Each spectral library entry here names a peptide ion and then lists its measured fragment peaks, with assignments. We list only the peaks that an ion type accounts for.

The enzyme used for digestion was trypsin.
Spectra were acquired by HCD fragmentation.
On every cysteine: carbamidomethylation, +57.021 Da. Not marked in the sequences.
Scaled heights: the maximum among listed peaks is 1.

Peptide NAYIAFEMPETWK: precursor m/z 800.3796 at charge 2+
{147.11, 0.319} y1
{158.09, 0.281} a2
{186.09, 0.261} b2
{321.16, 0.081} a3
{328.15, 0.077} int(PET)
{332.12, 0.106} b3-NH3
{333.19, 0.060} y2
{348.16, 0.077} int(AFE)
{349.15, 1.000} b3
{434.24, 0.126} y3
{660.34, 0.869} y5
{791.38, 0.348} y6
{920.41, 0.186} y7
{1067.49, 0.459} y8
{1138.52, 0.617} y9
{1251.60, 0.193} y10
Match probability: 99%